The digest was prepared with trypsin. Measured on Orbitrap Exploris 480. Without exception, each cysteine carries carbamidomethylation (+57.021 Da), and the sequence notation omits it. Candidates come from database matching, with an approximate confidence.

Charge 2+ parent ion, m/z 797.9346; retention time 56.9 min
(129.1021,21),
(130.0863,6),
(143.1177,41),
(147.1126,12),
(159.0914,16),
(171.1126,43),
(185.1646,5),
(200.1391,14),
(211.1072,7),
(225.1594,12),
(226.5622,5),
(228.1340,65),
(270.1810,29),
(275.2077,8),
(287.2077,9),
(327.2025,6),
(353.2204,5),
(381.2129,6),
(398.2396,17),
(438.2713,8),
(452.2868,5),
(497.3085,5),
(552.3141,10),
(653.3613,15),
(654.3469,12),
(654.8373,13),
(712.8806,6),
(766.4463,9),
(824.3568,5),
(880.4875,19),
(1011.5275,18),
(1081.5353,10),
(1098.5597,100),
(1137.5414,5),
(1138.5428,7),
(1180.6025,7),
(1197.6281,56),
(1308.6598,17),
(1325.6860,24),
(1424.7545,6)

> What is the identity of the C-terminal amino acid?
Lysine, written K.

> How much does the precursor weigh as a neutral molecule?
Using (m/z − 1.00728) × 2, the mass is 1593.855 Da.

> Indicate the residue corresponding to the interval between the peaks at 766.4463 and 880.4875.
The match is asparagine (N): gap 114.0412, residue mass 114.0429.

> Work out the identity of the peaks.
y1-H2O (129.1021), y1-NH3 (130.0863), a2 (143.1177), y1 (147.1126), b2 (171.1126), int(VQ-CO) (200.1391), int(VQ) (228.1340), b3 (270.1810), y2 (275.2077), int(VQV) (327.2025), b4-NH3 (381.2129), b4 (398.2396), y3 (438.2713), b5 (497.3085), y4 (552.3141), y5 (653.3613), y11-H2O++ (654.3469), y11-NH3++ (654.8373), y12++ (712.8806), y6 (766.4463), y7 (880.4875), y8 (1011.5275), y9-NH3 (1081.5353), y9 (1098.5597), y10-NH3 (1180.6025), y10 (1197.6281), y11-NH3 (1308.6598), y11 (1325.6860), y12 (1424.7545)

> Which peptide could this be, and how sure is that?
GIVQVSMNLTNYKK
Match confidence: very high
Alternative assignments: -

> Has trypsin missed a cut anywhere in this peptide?
The peptide has 1, after K13.

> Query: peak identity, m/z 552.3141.
The peak at m/z 552.3141 is assigned to y4, which represents the last 4 residues (NYKK), charge 1+.